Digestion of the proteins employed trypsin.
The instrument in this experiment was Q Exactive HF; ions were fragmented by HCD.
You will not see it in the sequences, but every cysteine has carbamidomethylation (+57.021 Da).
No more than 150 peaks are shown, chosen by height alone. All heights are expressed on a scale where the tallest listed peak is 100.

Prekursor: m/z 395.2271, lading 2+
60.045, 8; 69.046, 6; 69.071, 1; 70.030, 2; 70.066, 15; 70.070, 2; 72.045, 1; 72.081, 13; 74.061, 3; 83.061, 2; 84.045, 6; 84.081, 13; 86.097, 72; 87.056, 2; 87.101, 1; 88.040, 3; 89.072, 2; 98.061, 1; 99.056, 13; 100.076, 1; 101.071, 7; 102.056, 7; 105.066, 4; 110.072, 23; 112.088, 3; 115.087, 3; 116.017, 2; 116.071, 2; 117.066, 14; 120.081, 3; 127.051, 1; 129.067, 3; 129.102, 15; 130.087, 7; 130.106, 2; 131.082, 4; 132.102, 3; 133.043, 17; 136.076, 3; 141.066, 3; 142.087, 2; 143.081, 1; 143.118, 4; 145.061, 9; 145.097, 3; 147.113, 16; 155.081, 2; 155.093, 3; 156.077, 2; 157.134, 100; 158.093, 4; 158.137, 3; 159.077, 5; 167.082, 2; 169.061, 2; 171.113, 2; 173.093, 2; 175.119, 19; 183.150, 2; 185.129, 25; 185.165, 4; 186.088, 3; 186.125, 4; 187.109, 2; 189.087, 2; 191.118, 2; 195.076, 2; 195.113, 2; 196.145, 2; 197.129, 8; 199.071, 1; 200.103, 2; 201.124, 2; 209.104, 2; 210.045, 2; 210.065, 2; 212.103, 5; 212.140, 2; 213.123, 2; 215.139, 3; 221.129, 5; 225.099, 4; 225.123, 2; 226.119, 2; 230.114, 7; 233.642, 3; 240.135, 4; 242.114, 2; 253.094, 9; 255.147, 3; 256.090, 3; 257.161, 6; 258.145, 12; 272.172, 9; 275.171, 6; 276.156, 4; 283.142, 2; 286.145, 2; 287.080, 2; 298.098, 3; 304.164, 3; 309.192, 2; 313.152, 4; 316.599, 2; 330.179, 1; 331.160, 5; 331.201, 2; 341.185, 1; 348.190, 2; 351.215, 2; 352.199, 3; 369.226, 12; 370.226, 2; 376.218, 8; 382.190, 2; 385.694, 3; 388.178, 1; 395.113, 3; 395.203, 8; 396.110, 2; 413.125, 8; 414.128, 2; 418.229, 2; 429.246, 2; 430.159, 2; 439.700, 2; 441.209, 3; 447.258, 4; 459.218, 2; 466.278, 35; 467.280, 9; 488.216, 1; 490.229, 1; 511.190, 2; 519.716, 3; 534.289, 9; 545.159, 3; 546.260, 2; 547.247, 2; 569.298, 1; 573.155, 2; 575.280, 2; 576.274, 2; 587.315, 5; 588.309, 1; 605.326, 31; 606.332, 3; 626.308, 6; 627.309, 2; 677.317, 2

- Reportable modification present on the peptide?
  No modification to report.

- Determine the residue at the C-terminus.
  Lysine (K)

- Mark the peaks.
  - imm(S), 60.045
- imm(T), 74.061
- imm(Q-NH3), 84.045
- imm(K-NH3), 84.081
- imm(L/I), 86.097
- imm(L/I) isotope, 87.101
- imm(Q), 101.071
- y1-H2O, 129.102
- y1-NH3, 130.087
- y1-H2O isotope, 130.106
- y1, 147.113
- a2, 157.134
- a2 isotope, 158.137
- b2, 185.129
- internal ASA-H2O, 212.103
- internal ASA, 230.114
- y2-H2O, 257.161
- y2-NH3, 258.145
- y2, 275.171
- internal ASAT, 331.160
- y3, 376.218
- y4-H2O, 429.246
- y4, 447.258
- y5, 534.289
- y6-H2O, 587.315
- y6, 605.326
- y6 isotope, 606.332

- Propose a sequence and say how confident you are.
  1) AIASATQK - 0.99

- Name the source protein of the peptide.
  Fructose-1,6-bisphosphatase isozyme 2 (fbp-1, G5EBJ7, Caenorhabditis elegans), residues 48 to 55.

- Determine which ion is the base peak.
  m/z 157.134 is a2: the first 2 residues (AI), charge 1+, minus CO.